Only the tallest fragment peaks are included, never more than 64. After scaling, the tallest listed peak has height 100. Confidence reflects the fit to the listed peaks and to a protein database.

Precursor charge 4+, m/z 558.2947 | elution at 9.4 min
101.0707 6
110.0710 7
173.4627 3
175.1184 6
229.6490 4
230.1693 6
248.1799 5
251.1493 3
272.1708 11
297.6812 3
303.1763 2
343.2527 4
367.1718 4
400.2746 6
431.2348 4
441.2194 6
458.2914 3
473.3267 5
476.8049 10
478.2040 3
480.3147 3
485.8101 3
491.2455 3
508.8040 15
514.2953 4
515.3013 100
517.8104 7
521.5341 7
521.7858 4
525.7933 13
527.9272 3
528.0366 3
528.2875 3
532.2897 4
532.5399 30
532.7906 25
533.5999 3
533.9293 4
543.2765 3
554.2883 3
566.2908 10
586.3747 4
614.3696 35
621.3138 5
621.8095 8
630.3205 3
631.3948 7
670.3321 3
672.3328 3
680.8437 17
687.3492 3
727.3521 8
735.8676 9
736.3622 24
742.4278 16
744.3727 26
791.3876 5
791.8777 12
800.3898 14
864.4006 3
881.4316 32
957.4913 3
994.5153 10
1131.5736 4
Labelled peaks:
| m/z | ion |
|---|---|
| 175.12 | y1 +R |
| 303.18 | y2 +Q |
| 431.23 | y3 +Q |
| 687.35 | y5 +QQ |
| 744.37 | y6 +G |
| 881.43 | y7 +H |
| 441.22 | y7^2 |
| 994.52 | y8 +L |
| 1131.57 | y9 +H |
| 566.29 | y9^2 |
| 630.32 | y10^2 +Q |
| 680.84 | y11^2 +T |
| 343.25 | b1 +[TMT6plex]-L |
| 400.27 | b2 +G |
| 515.30 | b3 +D |
| 614.37 | b4 +V |
| 742.43 | b5 +Q |
| 727.35 | y6-NH3 |
| 864.40 | y7-NH3 |
| 621.81 | y10-NH3^2 |
| 672.33 | y11-NH3^2 |
| 735.87 | y12-H2O^2 |
| 736.36 | y12-NH3^2 |
| 800.39 | y13-NH3^2 |
| 586.37 | a4 |
| 251.15 | int. HL |
| 367.17 | int. TQH |
| 101.07 | imm(Q) |
| 110.07 | imm(H) |
| 230.17 | cleaved tag |
Peptide call: [TMT6plex]-LGDVQQTQHLHGQQQQR
Confidence: confident, 99%
Modifications: a TMT 6/10/11-plex tag on the N-terminus
Elemental formula: C90[13C]4H153N32[15N]O30
Theoretical neutral mass: 2229.1566 Da
Error: -3.1 ppm
Explained intensity: 64%
Cleavages seen: 15 of 16

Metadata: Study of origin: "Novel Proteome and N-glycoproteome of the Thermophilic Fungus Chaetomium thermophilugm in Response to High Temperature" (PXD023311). Species: Thermochaetoides thermophila. Protein digestion was performed with trypsin. Run on Q Exactive Plus, fragmented with HCD.